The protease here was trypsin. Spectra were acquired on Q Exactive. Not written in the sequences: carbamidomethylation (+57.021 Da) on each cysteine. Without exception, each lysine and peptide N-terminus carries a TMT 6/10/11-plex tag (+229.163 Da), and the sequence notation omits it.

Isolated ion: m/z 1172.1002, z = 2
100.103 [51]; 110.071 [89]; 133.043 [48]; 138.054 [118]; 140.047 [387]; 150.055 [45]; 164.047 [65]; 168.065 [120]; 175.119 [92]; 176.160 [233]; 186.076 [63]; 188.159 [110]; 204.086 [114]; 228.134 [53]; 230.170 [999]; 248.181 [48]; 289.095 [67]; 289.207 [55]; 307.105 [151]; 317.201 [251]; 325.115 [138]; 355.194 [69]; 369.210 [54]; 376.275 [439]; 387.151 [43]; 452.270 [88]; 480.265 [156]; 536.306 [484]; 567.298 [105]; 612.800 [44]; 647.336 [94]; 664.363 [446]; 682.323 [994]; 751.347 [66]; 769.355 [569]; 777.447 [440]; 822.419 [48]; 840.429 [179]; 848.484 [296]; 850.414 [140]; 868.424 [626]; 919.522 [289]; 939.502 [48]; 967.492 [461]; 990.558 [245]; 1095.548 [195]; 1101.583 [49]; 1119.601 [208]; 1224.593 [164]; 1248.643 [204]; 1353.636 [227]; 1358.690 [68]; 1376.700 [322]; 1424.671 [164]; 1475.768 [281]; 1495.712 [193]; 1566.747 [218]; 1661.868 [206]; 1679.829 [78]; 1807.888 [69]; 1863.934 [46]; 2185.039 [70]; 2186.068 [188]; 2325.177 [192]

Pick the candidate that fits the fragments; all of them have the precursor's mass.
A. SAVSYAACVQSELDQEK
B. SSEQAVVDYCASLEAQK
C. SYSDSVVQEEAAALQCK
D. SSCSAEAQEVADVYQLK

Selected: C, SYSDSVVQEEAAALQCK.

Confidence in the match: 99%
Annotation:
230.170: tag ion
682.323: b4
868.424: b6
769.355: b5
536.306: y2
967.492: b7
664.363: y3
777.447: y4
376.275: y1
1376.700: y10
848.484: y5
919.522: y6
1475.768: y11
317.201: b1
990.558: y7
1353.636: b10
1566.747: b13
1119.601: y8
1661.868: y13
1248.643: y9
1095.548: b8
1495.712: b12
840.429: a6
1224.593: b9
1424.671: b11
480.265: b2
850.414: b6-H2O
567.298: b3
647.336: y3-NH3
452.270: a2
1679.829: b14
1807.888: b15
1358.690: y10-H2O
289.095: int QC
751.347: b5-H2O
289.207: a1
228.134: int VQ
1101.583: y8-H2O
939.502: a7
133.043: immonium C(cam)
1863.934: y15
387.151: int QEE